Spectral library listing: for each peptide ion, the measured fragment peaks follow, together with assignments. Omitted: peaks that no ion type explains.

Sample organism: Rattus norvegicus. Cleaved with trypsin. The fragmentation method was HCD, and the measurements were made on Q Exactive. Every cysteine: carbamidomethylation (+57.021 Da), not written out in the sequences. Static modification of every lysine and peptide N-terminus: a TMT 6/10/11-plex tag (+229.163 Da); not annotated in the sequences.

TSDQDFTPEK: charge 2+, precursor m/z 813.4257
{230.170, 100.0} tag ion
{331.218, 8.1} b1+
{376.275, 57.0} y1+
{533.278, 53.1} b3+
{602.370, 57.1} y3+
{661.338, 6.5} b4+
{776.362, 41.6} b5+
{804.916, 22.2} parent-NH3++
{850.487, 8.2} y5+
{923.426, 6.4} b6+
ID confidence: very high, 99%

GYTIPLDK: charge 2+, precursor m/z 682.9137
{230.170, 49.3} tag ion
{287.190, 12.4} b1+
{376.275, 54.5} y1+
{422.259, 13.3} a2+
{450.254, 20.6} b2+
{491.305, 12.0} y2+
{523.306, 12.8} a3+
{533.295, 6.9} b3-H2O+
{551.302, 69.2} b3+
{636.390, 24.7} a4+
{646.374, 7.4} b4-H2O+
{664.385, 52.9} b4+
{673.905, 3.5} parent-H2O++
{701.438, 100.0} y4+
{814.525, 10.0} y5+
{915.568, 6.3} y6+
{989.549, 20.0} b7+
ID confidence: very high, 99%

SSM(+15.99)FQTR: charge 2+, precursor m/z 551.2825
{101.071, 1.7} Imm-Q
{112.087, 1.5} Imm-R-NH3
{120.081, 6.8} Imm-F
{158.092, 4.4} y1-NH3+
{175.119, 10.4} y1+
{230.170, 6.3} tag ion
{259.140, 5.0} y2-NH3+
{276.166, 1.1} y2+
{289.207, 2.0} a1+
{317.202, 2.3} b1+
{376.239, 3.8} a2+
{404.233, 2.7} b2+
{487.271, 7.2} b3-CH4SO+
{519.282, 100.0} parent-CH4SO++
{534.266, 1.3} y4-NH3+
{634.338, 7.1} b4-CH4SO+
{698.337, 1.3} b4+
{721.361, 2.8} y6-CH4SO+
{762.397, 5.6} b5-CH4SO+
ID confidence: very high, 99%

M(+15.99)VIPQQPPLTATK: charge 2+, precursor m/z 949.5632
{226.118, 6.2} int(PQ)
{230.170, 48.4} tag ion
{354.177, 11.1} int(PQQ)
{358.264, 10.2} y1-H2O+
{376.275, 24.7} y1+
{377.205, 17.9} b1+
{409.245, 4.5} int(PPLT)
{412.275, 37.9} b2-CH4SO+
{448.278, 5.8} a2+
{476.273, 38.2} b2+
{477.322, 15.1} y2+
{525.360, 69.5} b3-CH4SO+
{548.359, 11.4} y3+
{561.361, 5.4} a3+
{589.359, 35.1} b3+
{649.405, 15.7} y4+
{750.470, 4.9} b5-CH4SO+
{859.543, 15.2} y6+
{878.524, 12.0} b6-CH4SO+
{917.563, 24.8} parent-CH4SO++
{942.522, 4.9} b6+
{956.596, 100.0} y7+
{1067.628, 4.2} y8-NH3+
{1084.649, 4.7} y8+
{1309.768, 51.4} y10+
ID confidence: very high, 99%

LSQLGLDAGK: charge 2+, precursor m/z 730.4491
{230.170, 100.0} tag ion
{315.259, 26.7} a1+
{343.254, 33.6} b1+
{376.276, 16.0} y1+
{402.291, 4.1} a2+
{430.286, 22.9} b2+
{433.297, 21.0} y2+
{504.334, 62.2} y3+
{530.350, 12.6} a3+
{540.334, 6.5} b3-H2O+
{558.345, 40.0} b3+
{619.361, 22.0} y4+
{643.433, 10.4} a4+
{671.428, 19.2} b4+
{721.443, 7.7} parent-H2O++
{721.936, 8.7} parent-NH3++
{728.450, 19.8} b5+
{732.445, 8.7} y5+
{789.466, 38.2} y6+
{813.538, 5.8} a6+
{841.535, 8.2} b6+
{902.550, 18.6} y7+
{956.561, 39.7} b7+
{1013.585, 4.2} y8-NH3+
{1027.598, 8.7} b8+
{1030.611, 5.5} y8+
{1084.625, 4.9} b9+
{1117.641, 24.1} y9+
ID confidence: very high, 99%